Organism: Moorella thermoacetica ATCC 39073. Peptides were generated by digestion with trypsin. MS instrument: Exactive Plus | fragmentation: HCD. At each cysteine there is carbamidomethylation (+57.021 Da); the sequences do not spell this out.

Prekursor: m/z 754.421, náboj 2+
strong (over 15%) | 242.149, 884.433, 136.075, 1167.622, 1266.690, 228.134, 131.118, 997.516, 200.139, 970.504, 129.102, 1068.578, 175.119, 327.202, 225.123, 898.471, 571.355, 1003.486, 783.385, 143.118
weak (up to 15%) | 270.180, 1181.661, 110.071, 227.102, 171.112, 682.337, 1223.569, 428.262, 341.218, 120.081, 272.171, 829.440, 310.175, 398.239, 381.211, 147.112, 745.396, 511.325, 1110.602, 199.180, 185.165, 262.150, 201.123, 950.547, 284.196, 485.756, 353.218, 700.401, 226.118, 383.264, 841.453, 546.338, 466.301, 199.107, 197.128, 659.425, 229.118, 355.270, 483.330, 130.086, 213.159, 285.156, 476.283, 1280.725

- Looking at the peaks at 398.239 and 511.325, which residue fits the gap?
  The difference is 113.086, which corresponds to leucine or isoleucine (L/I), residue mass 113.084.

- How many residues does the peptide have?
  14 residues in total.

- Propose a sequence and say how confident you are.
  LQVGLITTGSEVYK
How sure: 99%
Next best: none

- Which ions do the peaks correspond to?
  {"y1-H2O": 129.102, "y1-NH3": 130.086, "immonium Y": 136.075, "int. GL-CO": 143.118, "y1": 147.112, "int. GL": 171.112, "int. QV-CO": 200.139, "int. EV-CO": 201.123, "b2-NH3": 225.123, "int. QV": 228.134, "int. EV": 229.118, "b2": 242.149, "int. VGL": 270.180, "int. GLI": 284.196, "int. QVG": 285.156, "y2": 310.175, "b3": 341.218, "b4-NH3": 381.211, "int. VGLI": 383.264, "b4": 398.239, "a5": 483.330, "b5": 511.325, "y6": 682.337, "y7": 783.385, "y8": 884.433, "y9": 997.516, "y10": 1110.602, "y11": 1167.622, "y12": 1266.690}

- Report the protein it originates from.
  Molybdopterin molybdenumtransferase (Moth_0932, Q2RJZ0), residues 175 to 188; the same sequence is also encoded elsewhere (other genes: 1).

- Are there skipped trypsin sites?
  None were missed.

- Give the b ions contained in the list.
  b2, b3, b4 and b5.

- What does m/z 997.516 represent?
  Assignment for m/z 997.516: y9, i.e. the last 9 residues (ITTGSEVYK), charge 1+.